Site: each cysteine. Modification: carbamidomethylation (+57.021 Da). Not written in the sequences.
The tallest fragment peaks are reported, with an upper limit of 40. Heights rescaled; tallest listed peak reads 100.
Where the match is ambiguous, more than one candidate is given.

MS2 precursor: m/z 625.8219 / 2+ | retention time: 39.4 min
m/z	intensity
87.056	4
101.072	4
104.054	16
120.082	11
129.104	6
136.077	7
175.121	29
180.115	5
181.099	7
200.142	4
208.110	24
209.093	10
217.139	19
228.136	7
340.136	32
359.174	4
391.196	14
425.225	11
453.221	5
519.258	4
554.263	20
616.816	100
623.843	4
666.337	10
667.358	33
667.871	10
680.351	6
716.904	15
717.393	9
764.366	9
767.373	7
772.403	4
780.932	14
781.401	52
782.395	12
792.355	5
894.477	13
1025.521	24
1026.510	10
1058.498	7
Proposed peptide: QPMINLYTDR, probability 99%
Chemical formula: C54H87N15O17S
Matched intensity: 56%
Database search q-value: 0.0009
Protein's organism: Homo sapiens
Neutral mass: 1249.629 Da
Specificity: one end was not made by the enzyme
Fragment ions:
immonium N: 87.056
a1: 101.072
immonium M: 104.054
immonium Y: 136.077
y1: 175.121
int(IN-28): 200.142
b2-18: 208.110
b2-17: 209.093
int(IN): 228.136
b3-17: 340.136
y3: 391.196
b4-17: 453.221
y4: 554.263
parent-18(2+): 616.816
b6-17: 680.351
y6-17: 764.366
y7: 894.477
y8: 1025.521

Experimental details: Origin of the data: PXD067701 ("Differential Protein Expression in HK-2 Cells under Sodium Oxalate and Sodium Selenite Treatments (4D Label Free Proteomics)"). The sample derives from Homo sapiens. Recorded for this sample: strain: HK-2; material: cells. Digestion of the proteins employed trypsin. Instrument: Q Exactive; fragmentation: HCD.